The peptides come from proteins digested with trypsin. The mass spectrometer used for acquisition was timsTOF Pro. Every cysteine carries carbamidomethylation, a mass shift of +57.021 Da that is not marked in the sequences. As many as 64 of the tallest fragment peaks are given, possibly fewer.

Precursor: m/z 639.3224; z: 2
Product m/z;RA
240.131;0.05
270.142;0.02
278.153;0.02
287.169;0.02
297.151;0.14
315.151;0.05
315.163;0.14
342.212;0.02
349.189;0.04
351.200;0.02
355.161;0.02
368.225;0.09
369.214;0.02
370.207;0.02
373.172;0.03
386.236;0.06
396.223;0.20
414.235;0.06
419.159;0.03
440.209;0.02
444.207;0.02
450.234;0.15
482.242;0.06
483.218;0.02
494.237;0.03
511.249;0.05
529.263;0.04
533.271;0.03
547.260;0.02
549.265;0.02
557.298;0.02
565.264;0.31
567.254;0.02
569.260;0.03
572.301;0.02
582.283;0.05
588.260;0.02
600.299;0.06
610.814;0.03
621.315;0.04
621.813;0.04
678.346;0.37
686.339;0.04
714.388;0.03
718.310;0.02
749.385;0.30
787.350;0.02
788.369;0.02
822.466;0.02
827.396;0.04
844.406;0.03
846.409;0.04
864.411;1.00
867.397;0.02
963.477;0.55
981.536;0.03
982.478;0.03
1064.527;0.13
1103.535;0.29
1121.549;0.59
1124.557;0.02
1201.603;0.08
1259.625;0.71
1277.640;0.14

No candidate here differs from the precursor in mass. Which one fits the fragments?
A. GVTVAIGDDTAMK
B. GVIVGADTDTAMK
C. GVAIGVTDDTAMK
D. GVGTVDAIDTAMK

D, sequence GVGTVDAIDTAMK.

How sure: very high
Peak labels:
m/z 278.15: y2
m/z 287.17: a4
m/z 297.15: b4-H2O
m/z 315.16: b4
m/z 349.19: y3
m/z 373.17: GTVD internal
m/z 386.24: a5
m/z 396.22: b5-H2O
m/z 414.24: b5
m/z 419.16: DTAM internal
m/z 450.23: y4
m/z 482.24: y9^2+
m/z 511.25: b6-H2O
m/z 529.26: b6
m/z 547.26: y5-H2O
m/z 565.26: y5
m/z 572.30: a7
m/z 582.28: b7-H2O
m/z 600.30: b7
m/z 610.81: y12^2+
m/z 678.35: y6
m/z 749.39: y7
m/z 846.41: y8-H2O
m/z 864.41: y8
m/z 963.48: y9
m/z 982.48: b11-H2O
m/z 1064.53: y10
m/z 1103.54: y11-H2O
m/z 1121.55: y11
m/z 1277.64: prec